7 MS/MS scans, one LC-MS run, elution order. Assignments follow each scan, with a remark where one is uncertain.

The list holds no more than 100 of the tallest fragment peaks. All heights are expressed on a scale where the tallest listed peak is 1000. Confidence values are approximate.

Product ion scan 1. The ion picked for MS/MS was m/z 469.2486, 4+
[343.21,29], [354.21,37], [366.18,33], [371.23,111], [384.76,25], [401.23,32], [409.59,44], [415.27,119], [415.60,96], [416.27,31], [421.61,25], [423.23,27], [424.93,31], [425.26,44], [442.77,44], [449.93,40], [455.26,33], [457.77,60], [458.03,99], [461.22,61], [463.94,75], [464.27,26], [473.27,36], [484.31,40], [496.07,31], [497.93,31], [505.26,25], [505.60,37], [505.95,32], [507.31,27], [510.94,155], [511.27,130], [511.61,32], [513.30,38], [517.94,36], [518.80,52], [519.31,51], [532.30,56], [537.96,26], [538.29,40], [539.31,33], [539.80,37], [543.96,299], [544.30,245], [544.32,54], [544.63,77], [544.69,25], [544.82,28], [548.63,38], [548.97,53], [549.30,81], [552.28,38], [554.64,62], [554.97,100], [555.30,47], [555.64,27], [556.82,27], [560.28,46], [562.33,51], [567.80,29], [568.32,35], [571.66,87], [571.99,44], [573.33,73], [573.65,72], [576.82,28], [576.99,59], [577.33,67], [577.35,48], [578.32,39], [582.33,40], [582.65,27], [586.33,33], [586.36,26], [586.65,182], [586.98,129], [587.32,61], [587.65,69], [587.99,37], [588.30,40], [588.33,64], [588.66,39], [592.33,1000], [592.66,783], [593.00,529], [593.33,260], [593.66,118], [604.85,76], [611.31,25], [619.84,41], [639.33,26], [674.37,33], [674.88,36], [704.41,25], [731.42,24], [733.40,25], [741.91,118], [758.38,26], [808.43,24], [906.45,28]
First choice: AKSWEEVKQITIANAW, speculative, 25%; else something unlisted, fair, 75%
Measured neutral mass: 1872.965 Da
Peak labels: 543.96 (b9²⁺) | 415.60 (b7²⁺) | 461.22 (y4) | 473.27 (b4) | 731.42 (b6)

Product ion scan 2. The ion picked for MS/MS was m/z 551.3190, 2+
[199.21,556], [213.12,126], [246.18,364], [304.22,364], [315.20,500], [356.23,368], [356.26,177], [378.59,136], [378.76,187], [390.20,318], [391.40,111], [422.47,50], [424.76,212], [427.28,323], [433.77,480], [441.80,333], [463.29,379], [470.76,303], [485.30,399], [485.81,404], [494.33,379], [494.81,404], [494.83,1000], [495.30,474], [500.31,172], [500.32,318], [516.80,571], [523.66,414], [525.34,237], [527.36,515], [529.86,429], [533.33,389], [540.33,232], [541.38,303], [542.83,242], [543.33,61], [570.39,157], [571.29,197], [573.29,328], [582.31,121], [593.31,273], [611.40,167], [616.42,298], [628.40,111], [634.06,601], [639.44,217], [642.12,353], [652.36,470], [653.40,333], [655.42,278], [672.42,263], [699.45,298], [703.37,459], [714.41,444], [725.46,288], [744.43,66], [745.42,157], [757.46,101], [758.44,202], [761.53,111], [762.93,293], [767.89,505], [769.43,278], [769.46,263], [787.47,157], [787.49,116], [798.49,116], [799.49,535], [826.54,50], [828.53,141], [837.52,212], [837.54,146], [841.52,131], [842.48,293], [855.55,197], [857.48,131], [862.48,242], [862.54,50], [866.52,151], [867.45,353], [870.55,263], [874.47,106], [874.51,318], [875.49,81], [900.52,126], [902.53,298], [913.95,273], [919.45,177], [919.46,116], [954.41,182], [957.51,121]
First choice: no confident match
Measured neutral mass: 1100.623 Da

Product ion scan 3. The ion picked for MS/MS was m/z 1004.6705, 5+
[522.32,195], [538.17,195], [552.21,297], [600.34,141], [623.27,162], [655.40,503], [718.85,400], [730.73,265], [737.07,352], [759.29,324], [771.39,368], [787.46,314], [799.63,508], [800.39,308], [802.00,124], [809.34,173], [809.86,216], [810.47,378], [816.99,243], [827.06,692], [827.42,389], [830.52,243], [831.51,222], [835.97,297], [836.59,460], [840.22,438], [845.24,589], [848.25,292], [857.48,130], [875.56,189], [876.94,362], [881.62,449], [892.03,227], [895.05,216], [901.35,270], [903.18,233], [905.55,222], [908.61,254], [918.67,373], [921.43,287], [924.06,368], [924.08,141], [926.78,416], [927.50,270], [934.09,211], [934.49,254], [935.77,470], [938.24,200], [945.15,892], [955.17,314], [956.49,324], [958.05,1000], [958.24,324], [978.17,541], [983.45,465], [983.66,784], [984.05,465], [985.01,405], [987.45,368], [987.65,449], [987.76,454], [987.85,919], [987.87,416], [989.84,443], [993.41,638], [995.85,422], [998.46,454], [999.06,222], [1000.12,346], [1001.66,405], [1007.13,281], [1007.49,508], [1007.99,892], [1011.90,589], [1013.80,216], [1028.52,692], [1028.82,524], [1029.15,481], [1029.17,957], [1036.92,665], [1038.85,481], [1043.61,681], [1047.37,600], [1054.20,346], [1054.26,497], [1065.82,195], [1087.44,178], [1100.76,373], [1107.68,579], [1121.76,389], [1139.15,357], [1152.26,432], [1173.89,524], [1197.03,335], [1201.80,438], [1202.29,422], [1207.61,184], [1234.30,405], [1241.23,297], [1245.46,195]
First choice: unidentified
Measured neutral mass: 5018.316 Da

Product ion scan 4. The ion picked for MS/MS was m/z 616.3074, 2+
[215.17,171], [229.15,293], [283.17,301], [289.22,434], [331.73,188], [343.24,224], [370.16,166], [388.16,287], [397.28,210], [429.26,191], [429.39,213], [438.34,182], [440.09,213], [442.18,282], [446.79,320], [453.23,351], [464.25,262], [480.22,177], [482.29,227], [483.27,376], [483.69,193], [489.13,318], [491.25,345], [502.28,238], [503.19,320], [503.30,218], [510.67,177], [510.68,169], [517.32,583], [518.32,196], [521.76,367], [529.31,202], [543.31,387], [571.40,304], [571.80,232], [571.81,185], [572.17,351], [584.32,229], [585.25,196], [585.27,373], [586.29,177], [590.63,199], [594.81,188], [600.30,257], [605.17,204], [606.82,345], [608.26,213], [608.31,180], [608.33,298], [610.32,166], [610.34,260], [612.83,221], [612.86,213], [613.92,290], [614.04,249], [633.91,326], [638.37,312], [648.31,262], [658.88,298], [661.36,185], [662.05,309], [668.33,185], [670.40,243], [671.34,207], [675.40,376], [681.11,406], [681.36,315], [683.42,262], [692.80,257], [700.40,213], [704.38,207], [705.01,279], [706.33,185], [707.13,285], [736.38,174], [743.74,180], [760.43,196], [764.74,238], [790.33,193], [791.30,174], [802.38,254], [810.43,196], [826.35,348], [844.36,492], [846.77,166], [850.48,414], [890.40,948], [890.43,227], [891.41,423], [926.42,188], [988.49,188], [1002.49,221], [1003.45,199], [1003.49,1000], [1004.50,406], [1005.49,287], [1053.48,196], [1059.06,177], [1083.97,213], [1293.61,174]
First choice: VELDEEEVKAA, good, 90%
Mods: none
Error: +1.9 ppm
Cleavages seen: 5 of 10
Measured neutral mass: 1230.600 Da
Peak labels: 1003.49 (y9) | 890.40 (y8) | 517.32 (y5) | 844.36 (b7) | 289.22 (y3) | 1004.50 (y9 M+1) | 826.35 (b7-H2O) | 229.15 (b2) | 388.16 (y4 or y7²⁺) | 502.28 (y9²⁺) | 518.32 (y5 M+1) | 1053.48 (b9-H2O) | 429.26 (a4)

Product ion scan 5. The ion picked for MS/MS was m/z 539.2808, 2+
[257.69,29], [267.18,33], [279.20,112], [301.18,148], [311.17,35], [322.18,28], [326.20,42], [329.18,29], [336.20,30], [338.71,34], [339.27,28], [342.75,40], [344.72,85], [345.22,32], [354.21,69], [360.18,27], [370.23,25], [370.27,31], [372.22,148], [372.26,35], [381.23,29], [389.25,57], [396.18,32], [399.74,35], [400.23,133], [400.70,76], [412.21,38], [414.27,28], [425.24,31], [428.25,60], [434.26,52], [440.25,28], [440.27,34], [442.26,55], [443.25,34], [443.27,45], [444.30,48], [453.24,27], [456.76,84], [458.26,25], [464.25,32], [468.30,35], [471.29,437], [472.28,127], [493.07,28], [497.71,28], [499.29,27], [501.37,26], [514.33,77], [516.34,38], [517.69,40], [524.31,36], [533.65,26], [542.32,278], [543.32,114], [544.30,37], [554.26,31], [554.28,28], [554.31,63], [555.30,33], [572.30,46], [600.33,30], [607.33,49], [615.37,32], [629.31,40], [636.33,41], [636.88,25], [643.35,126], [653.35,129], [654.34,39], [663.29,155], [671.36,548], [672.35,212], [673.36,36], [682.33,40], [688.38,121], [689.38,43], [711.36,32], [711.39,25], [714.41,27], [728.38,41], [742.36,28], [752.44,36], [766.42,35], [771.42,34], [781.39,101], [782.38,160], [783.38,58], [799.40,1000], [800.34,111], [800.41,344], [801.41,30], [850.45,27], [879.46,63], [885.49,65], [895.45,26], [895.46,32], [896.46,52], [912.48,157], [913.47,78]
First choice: DGKAVAEQLF, good, 95%
Mods: none
Error: -2.9 ppm
Cleavages seen: 7 of 9
Source protein: Retinaldehyde-binding protein 1 (RLBP1, P12271)
Measured neutral mass: 1076.547 Da
Peak labels: 799.40 (b8) | 671.36 (b7) | 471.29 (b5) | 542.32 (b6) | 672.35 (b7 M+1) | 782.38 (b8-NH3) | 912.48 (b9) | 301.18 (b3) | 372.22 (b4) | 400.23 (b8²⁺) | 653.35 (b7-H2O) | 472.28 (b5 M+1) | 643.35 (a7) | 688.38 (y6-H2O) | 543.32 (b6 M+1) | 279.20 (y2) | 800.34 (b8 M+1) | 781.39 (b8-H2O) | 456.76 (b9²⁺) | 913.47 (b9 M+1) | 354.21 (b4-H2O) | 783.38 (b8-NH3 M+1) | 389.25 (y3-H2O) | 607.33 (y5) | 524.31 (b6-H2O) | 895.46 (b9-NH3)

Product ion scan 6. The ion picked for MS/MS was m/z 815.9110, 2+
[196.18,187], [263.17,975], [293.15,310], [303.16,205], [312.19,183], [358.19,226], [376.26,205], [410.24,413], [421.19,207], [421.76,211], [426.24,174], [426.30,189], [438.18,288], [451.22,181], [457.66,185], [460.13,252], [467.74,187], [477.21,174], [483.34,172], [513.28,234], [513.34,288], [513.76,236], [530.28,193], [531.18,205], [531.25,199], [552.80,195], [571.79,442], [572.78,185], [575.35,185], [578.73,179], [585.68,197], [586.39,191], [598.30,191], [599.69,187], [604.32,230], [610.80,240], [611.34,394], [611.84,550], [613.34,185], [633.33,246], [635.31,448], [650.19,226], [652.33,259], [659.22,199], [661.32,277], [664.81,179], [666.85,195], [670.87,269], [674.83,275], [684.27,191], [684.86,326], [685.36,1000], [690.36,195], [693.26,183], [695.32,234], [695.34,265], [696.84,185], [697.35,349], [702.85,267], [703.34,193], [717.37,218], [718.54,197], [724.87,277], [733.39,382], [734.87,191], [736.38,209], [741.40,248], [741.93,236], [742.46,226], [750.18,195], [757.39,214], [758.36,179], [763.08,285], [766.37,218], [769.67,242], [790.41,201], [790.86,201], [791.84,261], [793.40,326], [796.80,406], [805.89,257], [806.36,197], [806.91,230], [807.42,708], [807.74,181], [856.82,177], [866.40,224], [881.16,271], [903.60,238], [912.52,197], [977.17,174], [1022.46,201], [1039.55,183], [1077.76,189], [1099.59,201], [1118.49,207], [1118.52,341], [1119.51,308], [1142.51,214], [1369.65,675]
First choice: LIQASPRDPENFPF, fair, 65%; else something unlisted, speculative, 35%
Measured neutral mass: 1629.807 Da
Peak labels: 263.17 (y2) | 635.31 (y5-H2O) | 410.24 (y3) | 611.34 (b11²⁺) | 733.39 (b13²⁺ or y6-NH3) | 1118.52 (y9) | 684.86 (b12²⁺) | 513.34 (b5) | 702.85 (y12²⁺) | 426.30 (b4)

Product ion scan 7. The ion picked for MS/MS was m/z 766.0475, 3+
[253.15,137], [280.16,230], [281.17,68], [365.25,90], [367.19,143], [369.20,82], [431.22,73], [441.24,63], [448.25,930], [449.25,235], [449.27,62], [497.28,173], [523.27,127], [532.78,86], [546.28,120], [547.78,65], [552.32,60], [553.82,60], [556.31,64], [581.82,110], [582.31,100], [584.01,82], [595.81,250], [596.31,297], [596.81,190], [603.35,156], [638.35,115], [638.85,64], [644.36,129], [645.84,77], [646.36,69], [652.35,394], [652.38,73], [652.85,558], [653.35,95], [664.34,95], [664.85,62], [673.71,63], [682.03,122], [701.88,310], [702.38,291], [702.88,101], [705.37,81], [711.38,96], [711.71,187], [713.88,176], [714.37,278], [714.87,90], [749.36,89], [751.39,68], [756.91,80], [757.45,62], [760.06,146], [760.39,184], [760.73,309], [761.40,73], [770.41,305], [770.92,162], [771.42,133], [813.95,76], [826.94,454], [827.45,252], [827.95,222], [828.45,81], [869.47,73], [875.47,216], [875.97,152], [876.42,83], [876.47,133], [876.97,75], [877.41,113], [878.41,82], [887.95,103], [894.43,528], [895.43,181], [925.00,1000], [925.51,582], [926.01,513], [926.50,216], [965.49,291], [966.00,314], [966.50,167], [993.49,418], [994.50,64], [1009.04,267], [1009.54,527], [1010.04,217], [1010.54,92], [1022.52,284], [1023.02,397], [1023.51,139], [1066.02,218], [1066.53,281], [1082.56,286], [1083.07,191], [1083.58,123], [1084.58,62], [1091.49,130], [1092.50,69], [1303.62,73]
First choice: YDGVREELEVLVQDKGVNSF, good, 90%
Mods: none
Error: -7.7 ppm
Cleavages seen: 9 of 19
Source protein: Dihydropyrimidinase-related protein 1 (CRMP1, Q14194)
Measured neutral mass: 2295.121 Da
Peak labels: 894.43 (y8) | 1009.54 (y18²⁺) | 993.49 (y9) | 1023.02 (b18²⁺) | 652.35 (b11²⁺) | 966.00 (b17²⁺) | 701.88 (b12²⁺) | 595.81 (b10²⁺) | 1066.02 (b19²⁺) | 760.39 (precursor-H2O³⁺) | 895.43 (y8 M+1) | 497.28 (y9²⁺) | 603.35 (y11²⁺) | 367.19 (y3) | 253.15 (y2) | 1091.49 (b9) | 523.27 (y5) | 546.28 (b9²⁺) | 887.95 (b15²⁺) | 749.36 (y7-NH3) | 756.91 (b13-H2O²⁺) | 1303.62 (b11) | 1092.50 (b9 M+1) | 994.50 (y9 M+1) | 553.82 (y10²⁺)

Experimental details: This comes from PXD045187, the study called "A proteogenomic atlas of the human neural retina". Origin (species): Homo sapiens. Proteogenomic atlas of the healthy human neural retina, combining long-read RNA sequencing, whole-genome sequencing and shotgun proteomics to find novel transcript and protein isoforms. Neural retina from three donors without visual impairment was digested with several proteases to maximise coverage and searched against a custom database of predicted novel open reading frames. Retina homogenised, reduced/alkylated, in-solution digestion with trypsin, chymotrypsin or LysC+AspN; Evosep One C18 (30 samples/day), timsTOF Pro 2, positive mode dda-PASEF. Sample details: material: neural retina; clinical group: healthy (no visual impairment). Enzyme: chymotrypsin. What were the spectra measured on? timsTOF Pro 2. MS2 resolution: low (0.5 m/z tolerance).